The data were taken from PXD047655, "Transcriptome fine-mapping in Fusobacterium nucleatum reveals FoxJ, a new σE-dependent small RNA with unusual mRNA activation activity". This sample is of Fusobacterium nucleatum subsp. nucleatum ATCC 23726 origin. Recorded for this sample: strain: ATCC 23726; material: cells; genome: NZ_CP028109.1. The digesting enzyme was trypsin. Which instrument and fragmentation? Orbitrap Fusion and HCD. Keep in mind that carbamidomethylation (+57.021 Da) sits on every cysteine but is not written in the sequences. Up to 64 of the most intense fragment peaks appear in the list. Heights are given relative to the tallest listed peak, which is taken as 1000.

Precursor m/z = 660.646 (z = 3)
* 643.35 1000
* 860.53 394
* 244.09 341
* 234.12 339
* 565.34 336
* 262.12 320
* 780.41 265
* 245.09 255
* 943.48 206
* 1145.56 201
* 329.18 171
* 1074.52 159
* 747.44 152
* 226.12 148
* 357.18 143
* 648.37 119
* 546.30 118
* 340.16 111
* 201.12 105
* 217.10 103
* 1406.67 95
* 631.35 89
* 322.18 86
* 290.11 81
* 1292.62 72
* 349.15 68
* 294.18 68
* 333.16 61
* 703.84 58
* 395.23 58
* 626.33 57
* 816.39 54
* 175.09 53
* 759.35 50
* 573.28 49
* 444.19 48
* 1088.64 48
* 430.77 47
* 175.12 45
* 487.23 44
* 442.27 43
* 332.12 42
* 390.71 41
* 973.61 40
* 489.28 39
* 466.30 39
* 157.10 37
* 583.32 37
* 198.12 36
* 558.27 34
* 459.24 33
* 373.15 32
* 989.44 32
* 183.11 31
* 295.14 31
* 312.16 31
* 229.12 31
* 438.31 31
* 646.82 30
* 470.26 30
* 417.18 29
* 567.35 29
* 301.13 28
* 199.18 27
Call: NFSPQNFAMYHPGGSLGR (0.99)
Molecular formula: C88H126N26O25S
Theoretical neutral mass: 1978.9108 Da
Cleavages seen: 12 of 17
From protein: Sugar isomerase, KpsF/GutQ family (kdsD, D5REE4)
Protein positions: 177-194
Species: Fusobacterium nucleatum
Order not fixed by the main ion series: N1-F2, P4-Q5, G14-G17
Labelled peaks:
* 643.35 1000 [y7]
* 860.53 394 [?]
* 244.09 341 [?]
* 234.12 339 [a2]
* 565.34 336 [?]
* 262.12 320 [b2]
* 780.41 265 [y8]
* 245.09 255 [b2-NH3]
* 943.48 206 [y9]
* 1145.56 201 [y11]
* 329.18 171 [?]
* 1074.52 159 [y10]
* 747.44 152 [?]
* 226.12 148 [internal-PQ]
* 357.18 143 [?]
* 648.37 119 [?]
* 546.30 118 [y6]
* 340.16 111 [internal-PQN]
* 201.12 105 [internal-SL]
* 217.10 103 [?]
* 1406.67 95 [y13]
* 631.35 89 [?]
* 322.18 86 [y7++]
* 290.11 81 [?]
* 1292.62 72 [y12]
* 349.15 68 [b3]
* 294.18 68 [?]
* 333.16 61 [internal-NFA]
* 703.84 58 [y13++]
* 395.23 58 [?]
* 626.33 57 [y7-NH3]
* 816.39 54 [y15++]
* 175.09 53 [?]
* 759.35 50 [y14-NH3++]
* 573.28 49 [y11++]
* 444.19 48 [?]
* 1088.64 48 [?]
* 430.77 47 [?]
* 175.12 45 [y1]
* 487.23 44 [internal-PQNF]
* 442.27 43 [?]
* 332.12 42 [b3-NH3]
* 390.71 41 [y8++]
* 973.61 40 [?]
* 489.28 39 [y5]
* 466.30 39 [?]
* 157.10 37 [?]
* 583.32 37 [?]
* 198.12 36 [internal-PQ-CO]
* 558.27 34 [internal-PQNFA]
* 459.24 33 [?]
* 373.15 32 [?]
* 989.44 32 [?]
* 183.11 31 [internal-SL-H2O]
* 295.14 31 [?]
* 312.16 31 [?]
* 229.12 31 [?]
* 438.31 31 [?]
* 646.82 30 [y12++]
* 470.26 30 [?]
* 417.18 29 [?]
* 567.35 29 [?]
* 301.13 28 [internal-YH]
* 199.18 27 [?]